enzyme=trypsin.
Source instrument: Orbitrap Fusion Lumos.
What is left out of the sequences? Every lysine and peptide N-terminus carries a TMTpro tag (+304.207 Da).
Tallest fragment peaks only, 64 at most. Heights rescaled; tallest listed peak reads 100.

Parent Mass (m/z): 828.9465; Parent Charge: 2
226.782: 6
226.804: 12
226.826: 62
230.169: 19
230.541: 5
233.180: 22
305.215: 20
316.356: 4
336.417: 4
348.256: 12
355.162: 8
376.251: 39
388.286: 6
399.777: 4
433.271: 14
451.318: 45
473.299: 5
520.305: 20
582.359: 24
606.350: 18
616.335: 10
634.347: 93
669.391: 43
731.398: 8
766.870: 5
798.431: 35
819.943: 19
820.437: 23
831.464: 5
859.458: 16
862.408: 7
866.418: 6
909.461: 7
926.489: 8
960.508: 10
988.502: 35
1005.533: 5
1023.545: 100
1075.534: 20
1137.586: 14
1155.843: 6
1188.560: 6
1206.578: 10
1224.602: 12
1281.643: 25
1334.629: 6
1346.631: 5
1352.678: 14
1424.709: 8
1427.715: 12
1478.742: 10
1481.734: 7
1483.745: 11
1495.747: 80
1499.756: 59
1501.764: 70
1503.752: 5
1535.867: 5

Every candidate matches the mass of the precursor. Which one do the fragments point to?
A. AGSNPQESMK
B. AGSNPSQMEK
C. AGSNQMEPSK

Option A: AGSNPQESMK.

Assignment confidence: 99%
Fragment matches: 305.215 tag ion; 348.256 a1+; 355.162 internal PQE; 376.251 b1+; 433.271 b2+; 451.318 y1+; 520.305 b3+; 582.359 y2+; 606.350 a4+; 616.335 b4-H2O+; 634.347 b4+; 669.391 y3+; 731.398 b5+; 798.431 y4+; 819.943 p-H2O++; 820.437 p-NH3++; 831.464 a6+; 859.458 b6+; 909.461 y5-NH3+; 926.489 y5+; 960.508 a7+; 988.502 b7+; 1005.533 y6-H2O+; 1023.545 y6+; 1075.534 b8+; 1137.586 y7+; 1188.560 b9-H2O+; 1206.578 b9+; 1281.643 y9+